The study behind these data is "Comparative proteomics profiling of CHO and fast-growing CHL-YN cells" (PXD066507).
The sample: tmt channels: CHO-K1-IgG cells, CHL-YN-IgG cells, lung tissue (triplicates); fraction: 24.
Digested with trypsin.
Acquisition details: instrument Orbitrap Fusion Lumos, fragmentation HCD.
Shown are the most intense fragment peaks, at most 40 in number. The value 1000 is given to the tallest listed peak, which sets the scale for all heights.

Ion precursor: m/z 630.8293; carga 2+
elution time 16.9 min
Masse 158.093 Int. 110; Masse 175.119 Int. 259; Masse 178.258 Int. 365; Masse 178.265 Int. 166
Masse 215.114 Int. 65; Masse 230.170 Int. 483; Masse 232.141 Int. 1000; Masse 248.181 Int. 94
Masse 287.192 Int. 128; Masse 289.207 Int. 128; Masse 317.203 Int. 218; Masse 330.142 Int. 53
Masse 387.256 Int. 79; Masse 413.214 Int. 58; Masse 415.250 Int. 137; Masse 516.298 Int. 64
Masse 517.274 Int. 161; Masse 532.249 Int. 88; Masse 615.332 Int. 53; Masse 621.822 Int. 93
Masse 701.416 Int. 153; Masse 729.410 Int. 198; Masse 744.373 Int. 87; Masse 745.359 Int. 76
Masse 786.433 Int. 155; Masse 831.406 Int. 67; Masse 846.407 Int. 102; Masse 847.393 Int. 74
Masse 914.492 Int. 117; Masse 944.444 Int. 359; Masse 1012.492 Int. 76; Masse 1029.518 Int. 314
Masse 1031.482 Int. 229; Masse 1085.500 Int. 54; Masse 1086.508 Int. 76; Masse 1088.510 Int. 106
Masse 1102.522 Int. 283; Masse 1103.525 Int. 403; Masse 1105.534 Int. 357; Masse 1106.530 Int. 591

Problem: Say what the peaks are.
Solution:
m/z 175.119: y1 +R
m/z 232.141: y2 +G
m/z 532.249: y5 +GQD
m/z 745.359: y7 +NV
m/z 846.407: y8 +T
m/z 287.192: b1 +[TMT6plex]-G
m/z 415.250: b2 +Q
m/z 516.298: b3 +T
m/z 729.410: b5 +NV
m/z 786.433: b6 +G
m/z 914.492: b7 +Q
m/z 1029.518: b8 +D
m/z 158.093: y1-17
m/z 215.114: y2-17
m/z 330.142: y3-17
m/z 1012.492: b8-17
m/z 387.256: a2
m/z 701.416: a5
m/z 621.822: prec-18^2
m/z 230.170: whole tag

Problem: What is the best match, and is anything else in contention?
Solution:
- [TMT6plex]-GQTNVGQDGR: very high
Looks chimeric with: [TMT6plex]-SPGGSESPSAR, charge 2, m/z 630.82; its peaks: y5 517.274, b5 615.332, b6 744.373, b7 831.406, y9 847.393, y10 944.444